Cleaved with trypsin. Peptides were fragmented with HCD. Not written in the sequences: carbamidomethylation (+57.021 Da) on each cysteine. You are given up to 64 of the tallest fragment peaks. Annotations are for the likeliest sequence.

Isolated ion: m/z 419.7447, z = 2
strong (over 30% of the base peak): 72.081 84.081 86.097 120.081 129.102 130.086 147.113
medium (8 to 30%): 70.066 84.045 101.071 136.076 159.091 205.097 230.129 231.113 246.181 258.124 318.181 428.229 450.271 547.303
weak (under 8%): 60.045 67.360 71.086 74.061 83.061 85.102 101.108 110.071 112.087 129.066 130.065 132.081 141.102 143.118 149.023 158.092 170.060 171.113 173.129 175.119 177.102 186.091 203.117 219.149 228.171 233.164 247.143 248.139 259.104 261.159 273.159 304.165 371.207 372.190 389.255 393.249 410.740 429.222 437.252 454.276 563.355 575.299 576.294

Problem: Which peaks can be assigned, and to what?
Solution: imm V = 72.081, imm Q-NH3 = 84.045, imm K-NH3 = 84.081, imm L/I = 86.097, a1 = 101.071, imm K = 101.108, imm F = 120.081, y1-H2O = 129.102, y1-NH3 = 130.086, internal LG-CO = 143.118, y1 = 147.113, internal LG = 171.113, internal GF-CO = 177.102, internal GF = 205.097, internal FV-CO = 219.149, y2-H2O = 228.171, internal FL-CO = 233.164, y2 = 246.181, internal FV = 247.143, a2 = 248.139, b2-H2O = 258.124, internal FL = 261.159, internal GFV = 304.165, internal FLG = 318.181, b3-H2O = 371.207, b3-NH3 = 372.190, y3 = 393.249, prec-H2O^2+ = 410.740, b4-H2O = 428.229, y4 = 450.271, y5 = 563.355, b5-H2O = 575.299

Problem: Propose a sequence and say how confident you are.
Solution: QFLGFVK (firm, 99%)

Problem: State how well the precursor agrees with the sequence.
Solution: Theoretical m/z 419.7447; mass error 0.0 ppm.

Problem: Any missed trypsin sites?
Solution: None were missed.

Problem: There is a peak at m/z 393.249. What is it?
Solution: At m/z 393.249: y3, corresponding to the last 3 residues (FVK), charge 1+.

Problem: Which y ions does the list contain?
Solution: y1, y2, y3, y4 and y5.